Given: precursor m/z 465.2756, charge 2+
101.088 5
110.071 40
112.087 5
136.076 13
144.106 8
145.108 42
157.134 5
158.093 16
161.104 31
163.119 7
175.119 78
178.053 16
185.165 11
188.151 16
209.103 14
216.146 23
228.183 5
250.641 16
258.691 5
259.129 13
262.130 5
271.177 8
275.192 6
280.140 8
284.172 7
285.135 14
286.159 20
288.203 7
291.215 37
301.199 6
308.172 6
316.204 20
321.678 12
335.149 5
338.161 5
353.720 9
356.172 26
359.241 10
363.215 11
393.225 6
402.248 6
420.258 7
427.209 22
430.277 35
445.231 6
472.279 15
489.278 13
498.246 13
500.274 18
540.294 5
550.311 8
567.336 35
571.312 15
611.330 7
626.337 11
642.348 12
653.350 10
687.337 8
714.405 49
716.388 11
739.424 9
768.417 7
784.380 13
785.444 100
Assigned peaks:
- 110.07: immonium H
- 112.09: immonium R-NH3
- 145.11: cleaved tag
- 158.09: y1-NH3
- 175.12: y1
- 188.15: a1
- 209.10: int. HA
- 216.15: b1
- 271.18: y2-NH3
- 280.14: int. HAA
- 284.17: y5(2+)
- 285.14: int. FH
- 286.16: b4(2+)
- 288.20: y2
- 321.68: b5(2+)
- 356.17: int. FHA
- 359.24: y3
- 363.22: b2
- 393.23: int. HAAL
- 427.21: int. FHAA
- 430.28: y4
- 472.28: a3
- 500.27: b3
- 550.31: y5-NH3
- 567.34: y5
- 571.31: b4
- 642.35: b5
- 714.41: y6
Matches:
#1 [+144.1021]-AFHAALR, firm
PTMs: an iTRAQ 4-plex tag on the N-terminus | Mass error: +0.2 ppm | Explained intensity: 55% | From protein: Actin-related protein 2/3 complex subunit 5-like protein (Arpc5l, Q9D898) | Protein positions: 56-62 | Precursor neutral mass: 928.537 Da | Residues the ladder does not order: none

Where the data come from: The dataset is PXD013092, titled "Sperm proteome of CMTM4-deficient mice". This sample is of Mus musculus origin. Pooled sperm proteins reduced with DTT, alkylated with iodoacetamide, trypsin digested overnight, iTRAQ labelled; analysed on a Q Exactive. Recorded for this sample: material: sperm; itraq mix: Cmtm4 knockout and wild type. Digestion: trypsin. The mass spectrometer was Q Exactive.